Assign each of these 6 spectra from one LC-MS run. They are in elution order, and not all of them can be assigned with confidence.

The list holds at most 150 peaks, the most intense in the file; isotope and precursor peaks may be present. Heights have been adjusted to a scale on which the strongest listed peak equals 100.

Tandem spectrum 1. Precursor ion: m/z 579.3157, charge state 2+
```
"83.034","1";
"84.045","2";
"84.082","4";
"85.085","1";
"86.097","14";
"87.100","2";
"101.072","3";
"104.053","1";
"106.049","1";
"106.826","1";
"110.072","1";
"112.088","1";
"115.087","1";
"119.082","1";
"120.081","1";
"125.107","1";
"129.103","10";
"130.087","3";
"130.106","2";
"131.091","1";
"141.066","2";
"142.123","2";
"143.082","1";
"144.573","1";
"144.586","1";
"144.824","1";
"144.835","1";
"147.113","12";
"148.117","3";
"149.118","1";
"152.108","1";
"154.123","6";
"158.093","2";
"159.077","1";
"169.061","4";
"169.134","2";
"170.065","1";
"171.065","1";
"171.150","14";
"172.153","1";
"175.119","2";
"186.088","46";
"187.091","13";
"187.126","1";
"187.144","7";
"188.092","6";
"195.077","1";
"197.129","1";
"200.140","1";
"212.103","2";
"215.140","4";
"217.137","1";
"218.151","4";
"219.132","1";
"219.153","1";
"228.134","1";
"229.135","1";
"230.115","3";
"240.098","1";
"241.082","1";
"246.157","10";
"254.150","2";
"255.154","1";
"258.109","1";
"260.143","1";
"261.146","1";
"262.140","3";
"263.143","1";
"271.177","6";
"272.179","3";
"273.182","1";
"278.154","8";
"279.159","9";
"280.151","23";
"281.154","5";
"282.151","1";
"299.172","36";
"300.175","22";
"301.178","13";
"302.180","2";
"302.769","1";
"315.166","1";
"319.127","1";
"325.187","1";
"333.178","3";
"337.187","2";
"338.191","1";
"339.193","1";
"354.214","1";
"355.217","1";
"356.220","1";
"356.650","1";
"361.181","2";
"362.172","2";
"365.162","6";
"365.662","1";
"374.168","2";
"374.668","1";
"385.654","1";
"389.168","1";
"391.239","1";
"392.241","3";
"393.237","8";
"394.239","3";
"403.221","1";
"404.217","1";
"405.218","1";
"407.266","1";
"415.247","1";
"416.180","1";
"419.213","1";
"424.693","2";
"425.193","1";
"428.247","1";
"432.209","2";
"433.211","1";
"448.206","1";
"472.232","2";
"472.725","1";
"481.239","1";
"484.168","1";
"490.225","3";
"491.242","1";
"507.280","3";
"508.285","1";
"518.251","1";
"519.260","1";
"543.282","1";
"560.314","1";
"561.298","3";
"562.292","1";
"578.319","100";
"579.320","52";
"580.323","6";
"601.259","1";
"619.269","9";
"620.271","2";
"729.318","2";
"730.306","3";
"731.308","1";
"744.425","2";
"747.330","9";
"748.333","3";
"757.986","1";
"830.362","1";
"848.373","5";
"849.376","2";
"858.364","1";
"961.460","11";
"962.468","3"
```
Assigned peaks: nothing assigned
Leading candidate: none found

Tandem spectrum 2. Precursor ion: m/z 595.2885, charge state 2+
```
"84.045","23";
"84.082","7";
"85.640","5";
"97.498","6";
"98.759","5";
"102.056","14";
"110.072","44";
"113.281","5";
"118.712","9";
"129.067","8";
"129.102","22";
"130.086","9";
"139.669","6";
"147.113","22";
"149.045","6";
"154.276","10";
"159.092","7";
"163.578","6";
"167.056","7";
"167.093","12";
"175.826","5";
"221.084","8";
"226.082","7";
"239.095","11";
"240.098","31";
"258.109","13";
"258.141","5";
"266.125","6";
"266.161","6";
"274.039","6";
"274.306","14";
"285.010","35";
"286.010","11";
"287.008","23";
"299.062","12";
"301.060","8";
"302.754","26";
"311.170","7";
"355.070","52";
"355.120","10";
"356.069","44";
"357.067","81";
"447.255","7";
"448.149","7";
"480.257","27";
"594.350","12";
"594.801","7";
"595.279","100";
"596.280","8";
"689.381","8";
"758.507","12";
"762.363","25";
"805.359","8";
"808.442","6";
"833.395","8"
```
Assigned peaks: nothing assigned
Leading candidate: not identified

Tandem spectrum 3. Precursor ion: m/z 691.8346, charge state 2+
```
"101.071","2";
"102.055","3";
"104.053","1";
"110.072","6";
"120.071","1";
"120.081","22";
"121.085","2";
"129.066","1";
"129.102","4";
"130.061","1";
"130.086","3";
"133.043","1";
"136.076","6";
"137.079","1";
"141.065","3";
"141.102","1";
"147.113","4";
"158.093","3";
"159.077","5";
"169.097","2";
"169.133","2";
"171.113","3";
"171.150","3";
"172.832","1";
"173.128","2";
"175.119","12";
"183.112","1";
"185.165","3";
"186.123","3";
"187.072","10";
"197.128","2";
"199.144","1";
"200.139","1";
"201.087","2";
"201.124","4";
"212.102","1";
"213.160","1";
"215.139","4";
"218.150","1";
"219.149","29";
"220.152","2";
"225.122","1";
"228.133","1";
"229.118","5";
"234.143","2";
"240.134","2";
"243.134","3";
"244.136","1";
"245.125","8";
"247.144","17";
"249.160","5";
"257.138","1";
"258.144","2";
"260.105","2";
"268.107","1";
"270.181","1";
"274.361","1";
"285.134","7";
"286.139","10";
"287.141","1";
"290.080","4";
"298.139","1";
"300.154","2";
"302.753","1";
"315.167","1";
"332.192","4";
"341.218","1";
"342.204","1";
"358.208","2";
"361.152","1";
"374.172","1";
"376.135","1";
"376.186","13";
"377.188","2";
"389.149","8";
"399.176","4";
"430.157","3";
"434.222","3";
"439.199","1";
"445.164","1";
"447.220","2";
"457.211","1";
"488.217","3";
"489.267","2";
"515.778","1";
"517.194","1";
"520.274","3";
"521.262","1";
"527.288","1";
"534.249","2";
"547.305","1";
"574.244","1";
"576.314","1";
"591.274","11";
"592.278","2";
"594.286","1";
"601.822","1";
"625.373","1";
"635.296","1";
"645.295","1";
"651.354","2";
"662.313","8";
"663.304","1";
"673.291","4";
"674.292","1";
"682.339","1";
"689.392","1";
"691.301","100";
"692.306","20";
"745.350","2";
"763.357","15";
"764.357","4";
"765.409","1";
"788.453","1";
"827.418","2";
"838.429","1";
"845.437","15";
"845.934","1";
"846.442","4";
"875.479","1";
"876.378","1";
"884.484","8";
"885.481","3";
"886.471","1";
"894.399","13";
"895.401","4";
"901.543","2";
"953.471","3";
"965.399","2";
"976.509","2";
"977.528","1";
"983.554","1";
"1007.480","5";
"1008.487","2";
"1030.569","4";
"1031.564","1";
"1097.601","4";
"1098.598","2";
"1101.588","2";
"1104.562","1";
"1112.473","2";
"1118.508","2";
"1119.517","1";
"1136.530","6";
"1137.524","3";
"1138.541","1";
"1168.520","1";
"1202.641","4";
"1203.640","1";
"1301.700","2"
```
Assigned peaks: nothing assigned
Leading candidate: unidentified

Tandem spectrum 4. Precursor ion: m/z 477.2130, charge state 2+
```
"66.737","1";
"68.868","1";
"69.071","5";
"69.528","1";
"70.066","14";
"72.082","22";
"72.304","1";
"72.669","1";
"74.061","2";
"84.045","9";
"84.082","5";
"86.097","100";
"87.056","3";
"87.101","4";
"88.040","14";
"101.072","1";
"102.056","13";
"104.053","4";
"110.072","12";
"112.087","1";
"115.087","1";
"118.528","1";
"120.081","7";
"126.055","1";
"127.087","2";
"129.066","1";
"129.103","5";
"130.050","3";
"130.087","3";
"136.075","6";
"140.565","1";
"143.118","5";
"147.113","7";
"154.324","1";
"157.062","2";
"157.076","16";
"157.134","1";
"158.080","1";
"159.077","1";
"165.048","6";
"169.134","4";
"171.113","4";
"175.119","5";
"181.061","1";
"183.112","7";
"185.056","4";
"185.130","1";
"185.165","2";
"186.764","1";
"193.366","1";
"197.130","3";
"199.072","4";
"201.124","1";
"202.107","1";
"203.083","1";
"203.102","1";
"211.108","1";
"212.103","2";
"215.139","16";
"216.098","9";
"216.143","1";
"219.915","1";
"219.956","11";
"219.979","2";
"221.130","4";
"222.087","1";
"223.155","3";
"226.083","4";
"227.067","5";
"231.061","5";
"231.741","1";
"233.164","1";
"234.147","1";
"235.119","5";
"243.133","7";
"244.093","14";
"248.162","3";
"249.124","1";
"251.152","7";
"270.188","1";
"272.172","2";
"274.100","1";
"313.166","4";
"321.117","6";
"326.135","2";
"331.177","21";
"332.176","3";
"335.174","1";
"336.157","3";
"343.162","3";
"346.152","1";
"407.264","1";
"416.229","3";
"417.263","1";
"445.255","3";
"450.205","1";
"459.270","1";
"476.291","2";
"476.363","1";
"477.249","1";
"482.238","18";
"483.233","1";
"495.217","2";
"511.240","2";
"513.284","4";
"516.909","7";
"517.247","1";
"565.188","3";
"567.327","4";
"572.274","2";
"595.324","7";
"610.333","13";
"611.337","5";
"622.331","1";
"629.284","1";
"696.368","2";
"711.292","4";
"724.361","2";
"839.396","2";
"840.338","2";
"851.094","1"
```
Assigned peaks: nothing assigned
Leading candidate: unknown

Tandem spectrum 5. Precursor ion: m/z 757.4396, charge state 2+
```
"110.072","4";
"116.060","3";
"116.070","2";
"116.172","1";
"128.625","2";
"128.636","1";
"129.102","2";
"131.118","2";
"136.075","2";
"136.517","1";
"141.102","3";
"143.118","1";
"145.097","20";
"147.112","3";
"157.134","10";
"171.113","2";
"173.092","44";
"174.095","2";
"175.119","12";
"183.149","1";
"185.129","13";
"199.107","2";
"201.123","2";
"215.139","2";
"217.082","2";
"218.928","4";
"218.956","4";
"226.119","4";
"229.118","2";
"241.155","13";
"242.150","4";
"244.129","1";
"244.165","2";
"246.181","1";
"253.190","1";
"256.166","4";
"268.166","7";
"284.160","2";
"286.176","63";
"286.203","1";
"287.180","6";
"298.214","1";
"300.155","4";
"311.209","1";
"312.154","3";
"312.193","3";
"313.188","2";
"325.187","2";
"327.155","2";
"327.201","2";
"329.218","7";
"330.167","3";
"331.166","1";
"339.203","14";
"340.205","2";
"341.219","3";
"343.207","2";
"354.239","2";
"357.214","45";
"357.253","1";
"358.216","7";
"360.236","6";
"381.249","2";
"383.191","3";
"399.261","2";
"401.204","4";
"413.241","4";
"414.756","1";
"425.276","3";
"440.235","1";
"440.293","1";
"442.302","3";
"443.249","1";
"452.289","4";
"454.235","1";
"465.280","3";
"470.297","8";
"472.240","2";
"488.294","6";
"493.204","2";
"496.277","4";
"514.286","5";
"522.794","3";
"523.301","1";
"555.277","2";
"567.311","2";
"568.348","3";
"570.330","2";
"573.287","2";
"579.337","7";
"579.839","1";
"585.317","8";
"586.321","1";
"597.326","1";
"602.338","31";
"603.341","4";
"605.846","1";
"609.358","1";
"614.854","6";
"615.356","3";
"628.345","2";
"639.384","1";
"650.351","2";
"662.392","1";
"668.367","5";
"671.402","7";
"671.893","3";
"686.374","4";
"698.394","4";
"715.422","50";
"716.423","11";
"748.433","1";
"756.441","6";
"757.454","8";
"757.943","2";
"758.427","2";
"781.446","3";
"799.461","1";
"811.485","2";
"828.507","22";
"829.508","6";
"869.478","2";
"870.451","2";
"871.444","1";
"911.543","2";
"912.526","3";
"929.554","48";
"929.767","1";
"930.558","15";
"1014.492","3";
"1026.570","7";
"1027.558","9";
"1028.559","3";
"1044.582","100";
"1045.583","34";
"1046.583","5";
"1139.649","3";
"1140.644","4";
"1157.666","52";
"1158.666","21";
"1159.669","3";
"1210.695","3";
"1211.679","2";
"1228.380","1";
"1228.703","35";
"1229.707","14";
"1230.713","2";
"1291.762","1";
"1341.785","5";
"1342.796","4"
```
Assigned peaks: nothing assigned
Leading candidate: unassigned

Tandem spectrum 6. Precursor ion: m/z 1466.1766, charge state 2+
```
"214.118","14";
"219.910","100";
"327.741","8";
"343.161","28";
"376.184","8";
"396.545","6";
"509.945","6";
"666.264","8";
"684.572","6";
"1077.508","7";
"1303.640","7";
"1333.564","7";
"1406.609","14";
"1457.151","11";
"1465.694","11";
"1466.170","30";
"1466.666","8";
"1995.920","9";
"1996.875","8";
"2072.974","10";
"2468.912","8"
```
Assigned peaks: nothing assigned
Leading candidate: unknown

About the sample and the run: The analysed material came from Drosophila melanogaster. Conditions of this sample: material: flight muscle. Proteolysis: trypsin. Instrument = Q Exactive HF; fragmentation = HCD.